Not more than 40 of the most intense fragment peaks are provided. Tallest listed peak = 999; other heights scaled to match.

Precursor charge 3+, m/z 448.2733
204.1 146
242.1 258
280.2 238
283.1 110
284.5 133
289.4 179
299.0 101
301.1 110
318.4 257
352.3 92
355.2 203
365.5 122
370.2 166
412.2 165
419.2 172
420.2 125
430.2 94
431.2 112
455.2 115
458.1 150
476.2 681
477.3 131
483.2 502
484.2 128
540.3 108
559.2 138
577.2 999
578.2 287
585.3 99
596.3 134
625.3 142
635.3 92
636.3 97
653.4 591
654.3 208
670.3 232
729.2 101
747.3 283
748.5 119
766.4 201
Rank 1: KLQLIGITGTNGK
Probability: 99%
Formula: C59H107N17O18; Calculated monoisotopic mass: 1341.7980 Da; Explained intensity: 65%; Bonds covered: 9 of 12; Neutral mass: 1341.798 Da
Assignments: 204.1 = y2 | 242.1 = b2 | 289.4 = y6²⁺ | 301.1 = y3-NH3 | 370.2 = b3 | 419.2 = y4 | 431.2 = y9²⁺ | 455.2 = a4 | 476.2 = y5 | 477.3 = y5 13C | 483.2 = b4 | 484.2 = b4 13C | 577.2 = y6 | 578.2 = y6 13C | 596.3 = b5 | 653.4 = b6 | 654.3 = b6 13C | 747.3 = y8 | 766.4 = b7

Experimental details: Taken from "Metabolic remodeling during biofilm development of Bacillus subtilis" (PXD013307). The sample under study is from Bacillus subtilis subsp. subtilis NCIB 3610 = ATCC 6051 = DSM 10. Sample details: strain: NCIB 3610; material: pellicle biofilm cells; time: 28 h. Digestion enzyme: trypsin. Peptides were fragmented with HCD. Fragments were measured at unit resolution, so match them within 0.5 m/z.